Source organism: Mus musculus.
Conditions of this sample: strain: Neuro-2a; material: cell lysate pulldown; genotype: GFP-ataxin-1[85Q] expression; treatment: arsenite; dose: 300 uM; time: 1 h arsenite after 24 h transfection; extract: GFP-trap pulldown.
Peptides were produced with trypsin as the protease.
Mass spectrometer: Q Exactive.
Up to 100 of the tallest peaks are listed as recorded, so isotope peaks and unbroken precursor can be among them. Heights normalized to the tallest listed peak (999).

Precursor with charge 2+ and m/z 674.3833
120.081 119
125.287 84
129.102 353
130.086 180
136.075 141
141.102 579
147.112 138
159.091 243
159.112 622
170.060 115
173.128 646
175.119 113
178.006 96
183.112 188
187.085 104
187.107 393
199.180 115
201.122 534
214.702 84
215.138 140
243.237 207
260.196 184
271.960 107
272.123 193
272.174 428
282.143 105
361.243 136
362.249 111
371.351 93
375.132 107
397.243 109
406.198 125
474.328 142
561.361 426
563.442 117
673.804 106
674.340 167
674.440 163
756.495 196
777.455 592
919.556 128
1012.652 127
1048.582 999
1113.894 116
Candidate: LSVGDVCISLTLK
Estimated probability: 99%
Other candidates: none close
Molecular formula: C59H106N14O19S
Mass error: +3.0 ppm
Intensity explained: 59%
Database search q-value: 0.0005
Source protein: Ataxin-1 (Atxn1, P54254)
Protein positions: 652-664
Organism: Mus musculus
Stretches of unproven order: L1-S2, G4-V6, C7-I8
Annotation: y1-18 (129.10) | y1-17 (130.09) | y1 (147.11) | SV-28 internal (159.11) | a2 (173.13) | b2-18 (183.11) | SV internal (187.11) | b2 (201.12) | LT internal (215.14) | y2 (260.20) | VGD internal (272.12) | y3 (361.24) | GDVC internal (375.13) | y4 (474.33) | y5 (561.36) | y7 (777.46) | y10 (1048.58)